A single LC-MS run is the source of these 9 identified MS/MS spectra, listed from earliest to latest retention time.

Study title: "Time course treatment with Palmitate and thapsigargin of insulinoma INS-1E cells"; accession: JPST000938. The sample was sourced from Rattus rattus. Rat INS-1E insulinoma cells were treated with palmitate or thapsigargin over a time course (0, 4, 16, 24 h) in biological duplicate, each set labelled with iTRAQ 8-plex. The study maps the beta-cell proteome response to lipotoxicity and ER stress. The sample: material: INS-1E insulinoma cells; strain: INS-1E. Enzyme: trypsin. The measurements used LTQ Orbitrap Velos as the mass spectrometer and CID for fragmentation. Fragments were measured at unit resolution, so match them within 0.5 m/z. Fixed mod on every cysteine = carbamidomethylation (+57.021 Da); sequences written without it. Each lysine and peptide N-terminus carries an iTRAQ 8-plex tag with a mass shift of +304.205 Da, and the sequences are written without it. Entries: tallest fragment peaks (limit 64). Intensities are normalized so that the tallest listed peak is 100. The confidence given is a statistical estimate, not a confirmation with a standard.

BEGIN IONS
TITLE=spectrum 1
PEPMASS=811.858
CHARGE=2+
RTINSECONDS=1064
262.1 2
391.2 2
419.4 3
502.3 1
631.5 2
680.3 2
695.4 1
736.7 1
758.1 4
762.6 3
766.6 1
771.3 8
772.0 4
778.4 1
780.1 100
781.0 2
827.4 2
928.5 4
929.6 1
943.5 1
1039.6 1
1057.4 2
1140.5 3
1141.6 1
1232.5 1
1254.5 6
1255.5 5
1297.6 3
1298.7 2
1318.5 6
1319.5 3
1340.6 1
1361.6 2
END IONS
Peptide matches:
#1 NM(+15.99)ETFCEESR | 90%
Fragment matches: 928.5 = y7; 419.4 = b1; 262.1 = y2; 929.6 = y7 iso1; 943.5 = b5

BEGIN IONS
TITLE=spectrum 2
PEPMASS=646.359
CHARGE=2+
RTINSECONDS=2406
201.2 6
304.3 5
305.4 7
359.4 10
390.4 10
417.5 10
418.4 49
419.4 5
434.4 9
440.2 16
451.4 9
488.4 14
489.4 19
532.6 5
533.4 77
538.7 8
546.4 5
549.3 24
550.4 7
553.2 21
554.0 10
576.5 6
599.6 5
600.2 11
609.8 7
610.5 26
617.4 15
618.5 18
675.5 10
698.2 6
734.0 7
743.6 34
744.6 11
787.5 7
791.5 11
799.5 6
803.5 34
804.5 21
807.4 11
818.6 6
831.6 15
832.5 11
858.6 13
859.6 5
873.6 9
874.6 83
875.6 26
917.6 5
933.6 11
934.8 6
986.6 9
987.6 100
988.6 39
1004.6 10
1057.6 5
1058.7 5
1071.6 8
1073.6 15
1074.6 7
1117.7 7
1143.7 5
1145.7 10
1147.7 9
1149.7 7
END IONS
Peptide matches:
#1 LAGEEEALR | 99%
Fragment matches: 874.6 = y8; 418.4 = b1; 803.5 = y7; 875.6 = y8 iso1; 489.4 = b2; 617.4 = y5; 488.4 = y4; 933.6 = b6; 1004.6 = b7; 359.4 = y3; 390.4 = a1; 675.5 = b4; 986.6 = b7-H2O; 787.5 = b5-NH3; 1117.7 = b8; 419.4 = b1 iso1; 546.4 = b3

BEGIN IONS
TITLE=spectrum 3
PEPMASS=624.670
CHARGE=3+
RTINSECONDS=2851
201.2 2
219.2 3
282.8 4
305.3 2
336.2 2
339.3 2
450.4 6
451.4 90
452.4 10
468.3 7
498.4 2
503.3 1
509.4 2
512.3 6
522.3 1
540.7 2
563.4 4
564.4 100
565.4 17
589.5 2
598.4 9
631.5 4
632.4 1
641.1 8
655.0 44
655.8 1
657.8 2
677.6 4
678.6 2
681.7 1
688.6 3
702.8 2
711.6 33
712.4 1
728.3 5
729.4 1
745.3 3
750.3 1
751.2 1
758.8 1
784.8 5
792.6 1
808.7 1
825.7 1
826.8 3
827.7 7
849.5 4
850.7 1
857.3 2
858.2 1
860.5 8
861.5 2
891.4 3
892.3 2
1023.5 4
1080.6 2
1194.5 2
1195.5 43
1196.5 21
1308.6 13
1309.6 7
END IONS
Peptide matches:
#1 YYNDYGDIIK | 99%
Fragment matches: 564.4 = y2; 451.4 = y1; 655.0 = b8++; 1195.5 = b7; 711.6 = b9++; 1196.5 = b7 iso1; 565.4 = y2 iso1; 1308.6 = b8; 452.4 = y1 iso1; 598.4 = b7++; 860.5 = b4; 468.3 = b1; 1309.6 = b8 iso1; 512.3 = b5++; 728.3 = b3-NH3; 677.6 = y3; 282.8 = y2++; 1023.5 = b5; 849.5 = y5; 631.5 = b2; 745.3 = b3; 589.5 = b7-H2O++; 861.5 = b4 iso1; 678.6 = y3 iso1; 850.7 = y5 iso1; 632.4 = b2 iso1; 729.4 = b3-NH3 iso1

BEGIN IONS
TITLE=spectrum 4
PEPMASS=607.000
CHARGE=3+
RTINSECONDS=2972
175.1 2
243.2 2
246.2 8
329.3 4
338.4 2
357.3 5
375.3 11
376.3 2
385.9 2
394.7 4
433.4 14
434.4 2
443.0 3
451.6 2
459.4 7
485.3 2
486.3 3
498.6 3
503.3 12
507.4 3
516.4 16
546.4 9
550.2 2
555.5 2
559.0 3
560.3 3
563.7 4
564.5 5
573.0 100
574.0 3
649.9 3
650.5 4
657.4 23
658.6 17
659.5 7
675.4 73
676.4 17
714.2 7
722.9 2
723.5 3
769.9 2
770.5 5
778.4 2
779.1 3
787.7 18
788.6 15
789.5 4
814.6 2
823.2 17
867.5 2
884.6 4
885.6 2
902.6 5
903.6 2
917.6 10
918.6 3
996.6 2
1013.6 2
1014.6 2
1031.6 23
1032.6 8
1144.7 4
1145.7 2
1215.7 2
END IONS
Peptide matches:
#1 QLELENLATQEAR | 99%
Fragment matches: 573.0 = y10++ or b7++; 675.4 = y6 or b3; 657.4 = b3-H2O or y6-H2O; 1031.6 = y9 or b6; 787.7 = b11++; 823.2 = b12++; 516.4 = y9++ or b6++; 433.4 = b1; 503.3 = y4; 375.3 = y3; 917.6 = b5; 546.4 = b2; 246.2 = y2; 357.3 = y3-H2O; 902.6 = y8; 884.6 = y8-H2O; 486.3 = y4-NH3; 649.9 = b9-H2O++; 918.6 = b5 iso1; 885.6 = y8-H2O iso1; 485.3 = y4-H2O; 175.1 = y1; 434.4 = b1 iso1; 1215.7 = b8; 903.6 = y8 iso1; 376.3 = y3 iso1

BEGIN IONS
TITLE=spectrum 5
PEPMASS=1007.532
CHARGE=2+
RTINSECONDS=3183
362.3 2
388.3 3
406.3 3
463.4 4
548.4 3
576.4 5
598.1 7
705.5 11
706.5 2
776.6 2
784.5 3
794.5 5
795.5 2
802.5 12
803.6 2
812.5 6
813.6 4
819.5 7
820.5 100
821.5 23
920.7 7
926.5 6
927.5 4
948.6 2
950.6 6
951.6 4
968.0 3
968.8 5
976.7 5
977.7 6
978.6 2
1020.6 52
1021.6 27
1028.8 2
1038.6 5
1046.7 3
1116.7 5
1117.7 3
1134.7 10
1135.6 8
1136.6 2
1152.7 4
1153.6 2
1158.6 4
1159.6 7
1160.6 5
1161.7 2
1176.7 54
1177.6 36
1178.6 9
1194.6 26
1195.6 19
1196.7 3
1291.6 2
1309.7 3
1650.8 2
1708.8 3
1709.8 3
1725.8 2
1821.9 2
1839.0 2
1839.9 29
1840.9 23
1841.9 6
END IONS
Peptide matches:
#1 TGLEDPERYLFVDR | 99%
Fragment matches: 820.5 = b5; 1176.7 = y9-H2O; 1177.6 = y9-H2O iso1; 1839.9 = b13; 1194.6 = y9; 1840.9 = b13 iso1; 821.5 = b5 iso1; 1195.6 = y9 iso1; 802.5 = b5-H2O; 705.5 = b4; 598.1 = y9++; 950.6 = y7-H2O; 812.5 = y6; 576.4 = b3; 794.5 = y6-H2O; 463.4 = b2; 548.4 = a3; 1046.7 = b7; 1309.7 = y10; 406.3 = b1; 776.6 = y12++; 803.6 = b5-H2O iso1; 1291.6 = y10-H2O; 706.5 = b4 iso1

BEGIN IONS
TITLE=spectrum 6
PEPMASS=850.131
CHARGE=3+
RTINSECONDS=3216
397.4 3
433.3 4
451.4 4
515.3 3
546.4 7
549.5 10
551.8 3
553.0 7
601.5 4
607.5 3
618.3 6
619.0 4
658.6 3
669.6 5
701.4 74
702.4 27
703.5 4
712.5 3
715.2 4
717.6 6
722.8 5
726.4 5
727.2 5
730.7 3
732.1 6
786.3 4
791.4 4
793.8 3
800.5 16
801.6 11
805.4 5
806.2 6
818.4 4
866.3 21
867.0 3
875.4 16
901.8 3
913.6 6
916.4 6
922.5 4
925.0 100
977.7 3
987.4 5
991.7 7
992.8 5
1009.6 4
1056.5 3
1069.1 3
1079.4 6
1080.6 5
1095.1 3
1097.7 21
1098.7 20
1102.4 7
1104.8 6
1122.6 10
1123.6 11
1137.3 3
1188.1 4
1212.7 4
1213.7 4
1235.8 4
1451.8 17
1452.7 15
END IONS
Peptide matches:
#1 QLSTSTSILTDPSLVPEQATR | 99%
Fragment matches: 925.0 = b15++; 701.4 = y6; 702.4 = y6 iso1; 1097.7 = y10; 866.3 = b14-H2O++; 1451.8 = b11; 875.4 = b14++; 800.5 = y7; 1452.7 = b11 iso1; 549.5 = y10++; 1122.6 = b8; 546.4 = b2; 913.6 = y8; 1104.8 = b8-H2O; 433.3 = b1; 922.5 = b6; 1212.7 = y11; 1235.8 = b9; 1009.6 = b7; 1137.3 = b19++

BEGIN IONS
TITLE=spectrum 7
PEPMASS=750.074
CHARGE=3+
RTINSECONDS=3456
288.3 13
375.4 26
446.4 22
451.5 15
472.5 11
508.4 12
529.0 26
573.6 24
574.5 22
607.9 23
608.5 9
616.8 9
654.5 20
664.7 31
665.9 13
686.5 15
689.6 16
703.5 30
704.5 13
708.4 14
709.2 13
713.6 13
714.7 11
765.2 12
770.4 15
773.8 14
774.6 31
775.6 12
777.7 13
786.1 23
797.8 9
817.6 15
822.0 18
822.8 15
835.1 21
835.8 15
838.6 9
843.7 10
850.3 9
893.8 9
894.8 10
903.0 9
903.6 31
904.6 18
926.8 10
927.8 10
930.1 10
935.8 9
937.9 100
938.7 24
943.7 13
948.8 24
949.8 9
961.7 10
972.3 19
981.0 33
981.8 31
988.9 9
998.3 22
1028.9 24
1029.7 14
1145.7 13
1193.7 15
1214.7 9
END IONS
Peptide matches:
#1 EAAIQGSLASLEAEQASIR | 99%
Fragment matches: 937.9 = b16++; 981.0 = b17++; 903.6 = y8; 664.7 = b11-H2O++; 774.6 = y7; 703.5 = y6; 375.4 = y3; 573.6 = b9++; 446.4 = y4; 574.5 = y5; 972.3 = b17-H2O++; 904.6 = y8 iso1; 689.6 = b4; 817.6 = b5; 686.5 = y6-NH3; 773.8 = b13++; 288.3 = y2; 1145.7 = b9; 943.7 = b7-H2O; 704.5 = y6 iso1; 775.6 = y7 iso1; 961.7 = b7

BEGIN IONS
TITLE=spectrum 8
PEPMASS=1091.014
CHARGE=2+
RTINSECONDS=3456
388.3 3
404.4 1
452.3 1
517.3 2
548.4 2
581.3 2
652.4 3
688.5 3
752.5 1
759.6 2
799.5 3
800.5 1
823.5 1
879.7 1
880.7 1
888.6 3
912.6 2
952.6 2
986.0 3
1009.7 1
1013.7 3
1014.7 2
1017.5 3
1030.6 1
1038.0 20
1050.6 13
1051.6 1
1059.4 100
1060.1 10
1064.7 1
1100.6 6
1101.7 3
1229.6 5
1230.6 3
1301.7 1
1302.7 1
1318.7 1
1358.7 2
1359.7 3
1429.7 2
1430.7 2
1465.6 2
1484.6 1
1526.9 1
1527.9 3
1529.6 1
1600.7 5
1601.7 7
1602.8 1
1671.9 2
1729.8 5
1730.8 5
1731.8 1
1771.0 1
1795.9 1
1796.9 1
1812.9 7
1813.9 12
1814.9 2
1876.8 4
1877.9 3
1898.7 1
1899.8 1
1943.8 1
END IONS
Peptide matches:
#1 M(+15.99)EGNAEESTLFCFAVR | 90%
Fragment matches: 1100.6 = y9; 1600.7 = y14; 1730.8 = y15 iso1; 1229.6 = y10; 1729.8 = y15; 1230.6 = y10 iso1; 799.5 = y6; 1013.7 = y8; 652.4 = y5; 1101.7 = y9 iso1; 1671.9 = b12-H2O; 952.6 = b6; 1429.7 = y12; 1358.7 = y11; 912.6 = y7; 1430.7 = y12 iso1; 1014.7 = y8 iso1; 581.3 = b2; 800.5 = y6 iso1; 452.3 = b1

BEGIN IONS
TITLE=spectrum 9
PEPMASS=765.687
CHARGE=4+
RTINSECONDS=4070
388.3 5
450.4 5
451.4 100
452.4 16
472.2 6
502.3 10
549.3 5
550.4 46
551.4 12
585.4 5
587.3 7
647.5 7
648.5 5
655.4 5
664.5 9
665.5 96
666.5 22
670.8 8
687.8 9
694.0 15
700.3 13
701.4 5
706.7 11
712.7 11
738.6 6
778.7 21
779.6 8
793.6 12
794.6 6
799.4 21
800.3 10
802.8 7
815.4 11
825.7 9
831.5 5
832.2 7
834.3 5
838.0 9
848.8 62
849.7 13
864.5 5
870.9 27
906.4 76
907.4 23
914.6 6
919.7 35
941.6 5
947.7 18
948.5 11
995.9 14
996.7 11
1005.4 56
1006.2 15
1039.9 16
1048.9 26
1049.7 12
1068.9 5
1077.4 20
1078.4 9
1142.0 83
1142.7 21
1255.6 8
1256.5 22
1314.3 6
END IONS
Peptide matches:
#1 LLFDIPVFHPLVDPTSGELDVK | 99%
Fragment matches: 451.4 = y1; 665.5 = y3; 1142.0 = b18++; 906.4 = y14++ or b13++; 848.8 = b12++; 1005.4 = b15++; 550.4 = y2; 1048.9 = b16++; 666.5 = y3 iso1; 778.7 = y4; 799.4 = b11++; 1077.4 = b17++; 452.4 = y1 iso1; 694.0 = b9++; 793.6 = b4; 551.4 = y2 iso1; 779.6 = y4 iso1; 1255.6 = b20++; 794.6 = b4 iso1